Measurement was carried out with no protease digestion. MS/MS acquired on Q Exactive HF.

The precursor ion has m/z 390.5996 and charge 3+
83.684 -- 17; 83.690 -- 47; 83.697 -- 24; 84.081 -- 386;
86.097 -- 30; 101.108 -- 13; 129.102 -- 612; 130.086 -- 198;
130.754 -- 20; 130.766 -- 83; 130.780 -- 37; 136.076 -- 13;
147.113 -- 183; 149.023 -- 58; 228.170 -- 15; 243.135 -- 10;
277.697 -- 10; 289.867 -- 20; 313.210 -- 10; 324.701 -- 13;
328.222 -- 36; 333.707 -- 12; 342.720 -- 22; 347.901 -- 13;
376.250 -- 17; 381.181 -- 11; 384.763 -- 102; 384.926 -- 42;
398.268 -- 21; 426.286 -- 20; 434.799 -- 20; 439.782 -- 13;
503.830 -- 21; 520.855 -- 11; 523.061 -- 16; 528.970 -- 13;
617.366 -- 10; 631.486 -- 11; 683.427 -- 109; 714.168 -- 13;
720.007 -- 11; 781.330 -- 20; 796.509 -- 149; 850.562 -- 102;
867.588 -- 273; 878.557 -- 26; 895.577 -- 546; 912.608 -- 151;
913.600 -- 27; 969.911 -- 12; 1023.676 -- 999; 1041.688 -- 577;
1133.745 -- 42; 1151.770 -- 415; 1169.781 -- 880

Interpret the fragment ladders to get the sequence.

The precursor appears at m/z 390.5996 with charge 3+; its neutral mass is 1168.777 Da.

Starting from a proton (1.007), the b series reads from the N-terminus:
b2 313.210: +312.203 = a gap consistent with R + R
b3 426.286: +113.076 = L/I
b5 683.427: +257.141 = a gap (could be E + K, or R + T, in either order)
b6 796.509: +113.082 = L/I
b7 895.577: +99.068 = V
b8 1023.676: +128.099 = K
Spacing between the final b ion and MH+ minus water: 128.10 = K

Combined: [312.203 Da]L[257.141 Da]LVKK. These steps give only the mass of each gap. L = Leu or Ile.

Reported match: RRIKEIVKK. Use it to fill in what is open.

Gap 312.203 -> RR (312.202)
Gap 257.141 -> KE (257.138)
Whole peptide: calculated 1168.777 Da, measured 1168.777.

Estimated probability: 99%
Explained peaks: 84.081 = imm. K-NH3, 86.097 = imm. L/I, 101.108 = imm. K, 129.102 = y1-H2O, 130.086 = y1-NH3, 147.113 = y1, 277.697 = b4++, 313.210 = b2, 333.707 = b5-NH3++, 384.926 = precursor-NH3+++, 426.286 = b3, 439.782 = b7-NH3++, 503.830 = b8-NH3++, 683.427 = b5, 796.509 = b6, 867.588 = a7, 878.557 = b7-NH3, 895.577 = b7, 1023.676 = b8, 1169.781 = precursor